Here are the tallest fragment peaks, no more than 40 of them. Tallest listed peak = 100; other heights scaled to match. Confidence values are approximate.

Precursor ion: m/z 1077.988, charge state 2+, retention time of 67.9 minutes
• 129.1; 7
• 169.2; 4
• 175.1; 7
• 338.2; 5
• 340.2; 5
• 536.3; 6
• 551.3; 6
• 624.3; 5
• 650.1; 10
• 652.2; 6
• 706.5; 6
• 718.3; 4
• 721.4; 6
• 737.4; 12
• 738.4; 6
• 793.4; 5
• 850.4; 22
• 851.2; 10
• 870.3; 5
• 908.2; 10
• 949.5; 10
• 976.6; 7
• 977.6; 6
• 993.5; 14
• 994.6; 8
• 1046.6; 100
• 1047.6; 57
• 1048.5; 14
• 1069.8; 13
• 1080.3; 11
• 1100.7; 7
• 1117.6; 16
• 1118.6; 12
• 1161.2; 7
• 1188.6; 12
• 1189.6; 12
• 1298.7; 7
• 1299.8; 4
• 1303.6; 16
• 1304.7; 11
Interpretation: NSSS[+79.9663]PVSLDAAPPDSVNVYR, 0.75 / NSS[+79.9663]SPVSLDAAPPDSVNVYR, 0.15 / NS[+79.9663]SSPVSLDAAPPDSVNVYR, 0.10
Positional isomers that this scan does not fully resolve.
Observed mass: 2153.961 Da
Fragment annotation (top candidate):
m/z 175.1: y1
m/z 338.2: y2
m/z 551.3: y4
m/z 737.4: y6
m/z 949.5: y8
m/z 1046.6: y9
m/z 1117.6: y10
m/z 1188.6: y11
m/z 850.4: y16^2+
m/z 652.2: b6
m/z 536.3: b5-17
m/z 721.4: b7-18
m/z 624.3: a6
m/z 1303.6: y12 or b13
m/z 1069.8: p-17^2+
m/z 738.4: y6 iso1
m/z 1047.6: y9 iso1
m/z 1118.6: y10 iso1

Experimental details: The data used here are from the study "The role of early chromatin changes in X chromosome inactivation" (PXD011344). Origin (species): Mus musculus. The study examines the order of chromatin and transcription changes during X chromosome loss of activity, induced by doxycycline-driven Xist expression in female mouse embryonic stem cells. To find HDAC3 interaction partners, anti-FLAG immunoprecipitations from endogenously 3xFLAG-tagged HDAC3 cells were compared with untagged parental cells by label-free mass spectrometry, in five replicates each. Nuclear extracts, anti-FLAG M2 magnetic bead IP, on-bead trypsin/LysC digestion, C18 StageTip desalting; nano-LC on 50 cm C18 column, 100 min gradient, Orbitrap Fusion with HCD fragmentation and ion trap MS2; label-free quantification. Sample details: strain: TX1072 female embryonic stem cell line or derived clone; material: embryonic stem cell nuclear extract; extract: anti-FLAG immunoprecipitation, on-bead digest. Peptides were generated by digestion with trypsin. The spectra come from Orbitrap Fusion, and fragmentation was by HCD. Low-resolution MS/MS; allow 0.5 m/z on fragment masses.